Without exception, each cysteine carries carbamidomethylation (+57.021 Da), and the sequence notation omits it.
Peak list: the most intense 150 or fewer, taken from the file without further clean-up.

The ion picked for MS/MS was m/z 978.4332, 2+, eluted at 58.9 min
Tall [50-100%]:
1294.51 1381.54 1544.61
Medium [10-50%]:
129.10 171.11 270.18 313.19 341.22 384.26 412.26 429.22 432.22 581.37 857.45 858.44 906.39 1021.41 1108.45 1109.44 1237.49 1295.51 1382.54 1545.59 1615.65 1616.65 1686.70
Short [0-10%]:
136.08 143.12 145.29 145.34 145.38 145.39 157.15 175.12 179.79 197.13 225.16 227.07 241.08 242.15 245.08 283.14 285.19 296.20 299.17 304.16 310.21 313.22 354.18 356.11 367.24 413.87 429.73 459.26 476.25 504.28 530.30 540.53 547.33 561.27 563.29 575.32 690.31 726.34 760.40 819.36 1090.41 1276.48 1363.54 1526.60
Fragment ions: 175.12: y1 +R, 304.16: y2 +E, 432.22: y3 +Q, 561.27: y4 +E, 690.31: y5 +E, 819.36: y6 +E, 906.39: y7 +S, 1021.41: y8 +D, 1108.45: y9 +S, 1237.49: y10 +E, 1294.51: y11 +G, 1381.54: y12 +S, 1544.61: y13 +Y, 1615.65: y14 +A, 1686.70: y15 +A, 171.11: b2 +GL, 270.18: b3 +V, 341.22: b4 +A, 412.26: b5 +A, 575.32: b6 +Y, 1363.54: y12-H2O, 1526.60: y13-H2O, 143.12: a2, 313.22: a4, 384.26: a5, 547.33: a6, 242.15: internal-VAA, 136.08: immonium Y, 1109.44: y9 isotope, 1295.51: y11 isotope, 1382.54: y12 isotope, 1616.65: y14 isotope
Sequence: GLVAAYSGESDSEEEQER, 0.99
Mods: none; Precursor mass error: +6.5 ppm; Backbone bonds with an ion: 16 of 17; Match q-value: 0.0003; Protein match: RNA-binding protein 10 (RBM10, P98175); Residues: 727-744; Precursor neutral mass: 1954.852 Da

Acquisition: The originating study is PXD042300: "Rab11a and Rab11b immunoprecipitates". The sample was obtained from Homo sapiens. The sample: strain: HEK293T; material: cell lysate immunoprecipitate; genotype: transient overexpression of 3xFLAG-RAB11A; treatment: pull-down bait: FLAG-RAB11A; extract: anti-FLAG M2 immunoprecipitate, SDS-PAGE in-gel trypsin digest. For digestion, trypsin was used. The peptide ions were fragmented by HCD; the mass spectrometer was Q Exactive HF.